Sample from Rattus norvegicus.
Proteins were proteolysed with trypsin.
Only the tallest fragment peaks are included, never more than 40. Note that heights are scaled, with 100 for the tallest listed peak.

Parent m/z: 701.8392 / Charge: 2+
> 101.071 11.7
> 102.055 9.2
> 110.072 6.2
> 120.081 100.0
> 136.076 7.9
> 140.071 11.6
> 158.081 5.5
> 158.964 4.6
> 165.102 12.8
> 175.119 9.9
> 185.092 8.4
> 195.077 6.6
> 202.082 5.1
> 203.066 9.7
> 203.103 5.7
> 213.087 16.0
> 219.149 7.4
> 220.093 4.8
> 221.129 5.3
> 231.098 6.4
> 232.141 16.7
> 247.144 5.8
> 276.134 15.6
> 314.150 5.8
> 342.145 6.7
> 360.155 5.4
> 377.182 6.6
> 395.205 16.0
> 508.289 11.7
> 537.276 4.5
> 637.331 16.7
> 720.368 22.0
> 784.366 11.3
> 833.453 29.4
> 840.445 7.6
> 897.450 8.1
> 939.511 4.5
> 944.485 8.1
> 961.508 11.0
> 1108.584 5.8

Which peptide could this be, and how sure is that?
ETFQLM[Oxidation]ELYGR
Confidence in the match: 99%
Runners-up: none in contention

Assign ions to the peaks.
120.08: imm(F), 833.45: y7-CH4SO, 720.37: y6-CH4SO, 637.33: y5, 232.14: y2, 213.09: b2-H2O, 395.21: y3, 276.13: internal FQ, 101.07: imm(Q), 508.29: y4, 784.37: y6, 961.51: y8-CH4SO, 175.12: y1, 102.06: a1, 897.45: y7, 136.08: imm(Y), 377.18: internal TFQ, 231.10: b2, 1108.58: y9-CH4SO, 203.10: a2, 360.16: b3-H2O

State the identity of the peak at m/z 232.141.
Ion: y2. m/z: 232.141. Corresponds to the last 2 residues (GR), charge 1+.

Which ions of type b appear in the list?
b2.

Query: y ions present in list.
y1, y2, y3, y4, y5, y6 and y7.

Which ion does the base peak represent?
Assignment for m/z 120.081: imm(F), i.e. the immonium ion of phenylalanine.